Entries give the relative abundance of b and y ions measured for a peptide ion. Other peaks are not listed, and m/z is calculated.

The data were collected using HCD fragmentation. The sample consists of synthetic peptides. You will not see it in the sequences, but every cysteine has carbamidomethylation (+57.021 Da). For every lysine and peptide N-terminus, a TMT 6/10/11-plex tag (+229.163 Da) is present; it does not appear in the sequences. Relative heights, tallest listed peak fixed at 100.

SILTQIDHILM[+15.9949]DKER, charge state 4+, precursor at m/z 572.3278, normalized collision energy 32
175.119 / 15.6% = y1
317.202 / 3.1% = b1
331.213 / 31.2% = y3++
429.574 / 37.5% = y8+++
430.286 / 34.4% = b2
462.245 / 6.2% = y5++
467.917 / 18.8% = y9+++
505.611 / 15.6% = y10+++
518.787 / 40.6% = y6++
543.370 / 65.6% = b3
548.298 / 6.2% = y11+++
569.327 / 43.8% = b8++
575.329 / 43.8% = y7++
581.980 / 9.4% = y12+++
625.869 / 15.6% = b9++
643.858 / 65.6% = y8++
644.418 / 25.0% = b4
661.716 / 3.1% = b13+++
682.411 / 6.2% = b10++
701.372 / 100.0% = y9++
704.731 / 18.8% = b14+++
757.914 / 53.1% = y10++
772.477 / 59.4% = b5
813.442 / 15.6% = b12++
821.943 / 15.6% = y11++
872.467 / 9.4% = y12++
885.561 / 9.4% = b6
1000.588 / 28.1% = b7

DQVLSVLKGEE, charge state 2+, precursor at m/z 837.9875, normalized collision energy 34
345.197 / 100.0% = b1
473.256 / 77.0% = b2
572.324 / 62.0% = b3
671.429 / 56.0% = b8++
685.408 / 39.0% = b4
691.382 / 31.0% = y4
699.940 / 15.0% = b9++
764.461 / 37.0% = b10++
772.440 / 28.0% = b5
804.466 / 27.0% = y5
871.509 / 20.0% = b6
903.535 / 10.0% = y6
984.593 / 16.0% = b7
990.567 / 26.0% = y7
1103.651 / 22.0% = y8
1202.719 / 8.0% = y9
1330.778 / 8.0% = y10

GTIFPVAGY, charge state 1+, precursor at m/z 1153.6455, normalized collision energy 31
287.192 / 3.0% = b1
310.140 / 2.0% = y3
388.239 / 25.0% = b2
501.323 / 63.0% = b3
506.261 / 11.0% = y5
648.392 / 100.0% = b4
653.329 / 8.0% = y6
745.445 / 9.0% = b5
844.513 / 28.0% = b6
915.550 / 18.0% = b7
972.572 / 6.0% = b8

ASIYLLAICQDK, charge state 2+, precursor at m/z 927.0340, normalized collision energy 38
301.207 / 36.0% = b1
376.276 / 100.0% = y1
388.239 / 67.0% = b2
491.303 / 17.0% = y2
501.323 / 55.0% = b3
619.361 / 13.0% = y3
664.387 / 67.0% = b4
777.471 / 55.0% = b5
779.392 / 34.0% = y4
890.555 / 35.0% = b6
892.476 / 17.0% = y5
961.592 / 31.0% = b7
963.513 / 26.0% = y6
1074.676 / 8.0% = b8
1076.597 / 17.0% = y7
1189.681 / 9.0% = y8
1234.707 / 1.0% = b9
1352.745 / 8.0% = y9
1465.829 / 2.0% = y10
1477.792 / 3.0% = b11
1552.861 / 3.0% = y11

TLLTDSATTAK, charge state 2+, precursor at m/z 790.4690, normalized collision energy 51
331.218 / 100.0% = b1
376.276 / 14.0% = y1
444.302 / 39.0% = b2
447.313 / 8.0% = y2
548.361 / 4.0% = y3
557.386 / 12.0% = b3
649.408 / 2.0% = y4
658.434 / 2.0% = b4
773.461 / 14.0% = b5
860.493 / 3.0% = b6

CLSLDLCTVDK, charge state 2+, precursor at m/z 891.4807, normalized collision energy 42
376.276 / 100.0% = y1
390.201 / 94.0% = b1
491.303 / 25.0% = y2
503.285 / 32.0% = b2
590.317 / 41.0% = b3
691.419 / 11.0% = y4
703.401 / 11.0% = b4
818.428 / 76.0% = b5
851.449 / 8.0% = y5
931.512 / 9.0% = b6
964.534 / 10.0% = y6
1079.560 / 5.0% = y7
1091.543 / 6.0% = b7
1192.590 / 3.0% = b8
1279.677 / 2.0% = y9
1406.686 / 2.0% = b10

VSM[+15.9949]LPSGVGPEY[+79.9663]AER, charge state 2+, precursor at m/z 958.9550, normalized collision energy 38
175.119 / 87.0% = y1
304.162 / 9.0% = y2
329.239 / 100.0% = b1
375.199 / 14.0% = y3
416.271 / 68.0% = b2
563.306 / 47.0% = b3
618.228 / 28.0% = y4
621.264 / 5.0% = y11++
676.390 / 30.0% = b4
844.324 / 22.0% = y6
860.475 / 4.0% = b6
901.345 / 50.0% = y7
917.496 / 10.0% = b7
1000.414 / 10.0% = y8
1016.565 / 10.0% = b8
1057.435 / 25.0% = y9
1073.586 / 8.0% = b9
1144.467 / 20.0% = y10
1241.520 / 80.0% = y11

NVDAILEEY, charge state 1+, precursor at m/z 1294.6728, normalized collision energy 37
344.213 / 27.0% = b1
443.282 / 11.0% = b2
558.308 / 100.0% = b3
629.346 / 67.0% = b4
742.430 / 33.0% = b5
855.514 / 11.0% = b6
984.556 / 8.0% = b7
1113.599 / 2.0% = b8

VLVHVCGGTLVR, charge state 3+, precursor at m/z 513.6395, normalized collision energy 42
175.119 / 31.1% = y1
274.187 / 2.7% = y2
329.239 / 31.1% = b1
339.729 / 24.3% = b4++
381.700 / 1.4% = y7++
387.271 / 4.1% = y3
389.263 / 1.4% = b5++
442.323 / 75.7% = b2
469.278 / 2.7% = b6++
488.319 / 1.4% = y4
499.764 / 1.4% = y9++
526.300 / 2.7% = b8++
541.391 / 100.0% = b3
545.341 / 4.1% = y5
576.823 / 1.4% = b9++
602.362 / 21.6% = y6
678.450 / 8.1% = b4
762.393 / 36.5% = y7
861.461 / 13.5% = y8
998.520 / 2.7% = y9

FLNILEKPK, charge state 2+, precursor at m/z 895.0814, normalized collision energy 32
376.276 / 9.0% = y1
377.239 / 47.0% = b1
473.328 / 100.0% = y2
480.318 / 4.0% = y4++
490.323 / 35.0% = b2
536.860 / 5.0% = y5++
593.402 / 3.0% = y6++
604.366 / 51.0% = b3
650.424 / 7.0% = y7++
658.921 / 34.0% = b7++
706.966 / 11.0% = y8++
707.447 / 10.0% = b8++
717.450 / 41.0% = b4
959.576 / 57.0% = b6
1072.713 / 48.0% = y5
1185.797 / 16.0% = y6
1299.840 / 29.0% = y7
1316.834 / 39.0% = b7
1412.924 / 22.0% = y8

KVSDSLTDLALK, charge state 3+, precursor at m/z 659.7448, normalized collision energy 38
294.218 / 5.0% = b1++
343.752 / 4.0% = b2++
376.276 / 35.0% = y1
387.268 / 4.0% = b3++
444.781 / 66.0% = b4++
445.281 / 22.0% = y6++
488.297 / 32.0% = b5++
489.360 / 34.0% = y2
544.839 / 19.0% = b6++
545.339 / 9.0% = y8++
560.397 / 38.0% = y3
587.428 / 3.0% = b1
595.363 / 12.0% = b7++
652.877 / 100.0% = b8++
673.481 / 20.0% = y4
709.419 / 15.0% = b9++
744.937 / 12.0% = b10++
788.508 / 11.0% = y5
801.479 / 2.0% = b11++
888.555 / 5.0% = b4
889.556 / 10.0% = y6
975.588 / 3.0% = b5
1002.640 / 1.0% = y7
1088.672 / 2.0% = b6
1089.672 / 5.0% = y8
1304.746 / 3.0% = b8